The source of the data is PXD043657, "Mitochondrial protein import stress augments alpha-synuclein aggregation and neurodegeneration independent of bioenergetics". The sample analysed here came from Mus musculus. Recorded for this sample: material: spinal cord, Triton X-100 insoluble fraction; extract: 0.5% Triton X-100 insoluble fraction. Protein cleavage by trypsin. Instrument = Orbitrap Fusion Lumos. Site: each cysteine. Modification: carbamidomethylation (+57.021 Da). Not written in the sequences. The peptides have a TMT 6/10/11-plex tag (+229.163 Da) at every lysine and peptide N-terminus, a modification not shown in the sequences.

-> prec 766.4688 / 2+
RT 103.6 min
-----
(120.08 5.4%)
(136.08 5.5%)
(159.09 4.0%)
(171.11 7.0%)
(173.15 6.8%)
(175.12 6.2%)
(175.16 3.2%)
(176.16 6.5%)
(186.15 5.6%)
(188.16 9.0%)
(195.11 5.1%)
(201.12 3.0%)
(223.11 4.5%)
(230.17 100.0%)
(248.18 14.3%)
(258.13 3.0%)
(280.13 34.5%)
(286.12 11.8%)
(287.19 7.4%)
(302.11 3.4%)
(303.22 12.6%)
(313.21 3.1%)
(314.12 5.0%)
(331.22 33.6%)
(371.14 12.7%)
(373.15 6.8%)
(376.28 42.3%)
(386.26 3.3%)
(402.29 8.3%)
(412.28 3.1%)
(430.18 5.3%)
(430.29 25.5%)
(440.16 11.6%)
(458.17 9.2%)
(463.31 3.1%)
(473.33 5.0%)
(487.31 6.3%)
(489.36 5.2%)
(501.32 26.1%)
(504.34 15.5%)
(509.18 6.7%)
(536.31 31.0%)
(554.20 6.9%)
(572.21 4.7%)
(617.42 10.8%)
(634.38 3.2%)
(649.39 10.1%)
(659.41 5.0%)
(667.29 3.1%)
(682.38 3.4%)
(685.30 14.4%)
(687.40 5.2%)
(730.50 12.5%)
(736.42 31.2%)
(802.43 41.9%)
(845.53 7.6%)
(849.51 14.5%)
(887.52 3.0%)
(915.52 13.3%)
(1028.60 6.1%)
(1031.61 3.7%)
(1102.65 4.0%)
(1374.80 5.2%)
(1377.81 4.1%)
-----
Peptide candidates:
#1 TVAWDLLQK 99%
Modified residues: only the fixed ones | Molecular formula: C66[13C]8H120N14[15N]2O18 | Bond coverage: 8 of 8 | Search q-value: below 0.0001 | From protein: ubiquitinyl hydrolase 1 (Usp31, E9Q6Y8) | Neutral mass: 1530.923 Da | Stretches of unproven order: none
Fragment annotation:
230.17	cleaved tag
376.28	y1
802.43	b5
331.22	b1
501.32	b3
430.29	b2
504.34	y2
915.52	b6
303.22	a1
730.50	y4
617.42	y3
402.29	a2
845.53	y5
373.15	AWD internal
487.31	y2-NH3
1028.60	b7
687.40	b4
473.33	a3
659.41	a4
159.09	W immonium
1102.65	y7
1031.61	y6
412.28	b2-H2O
887.52	a6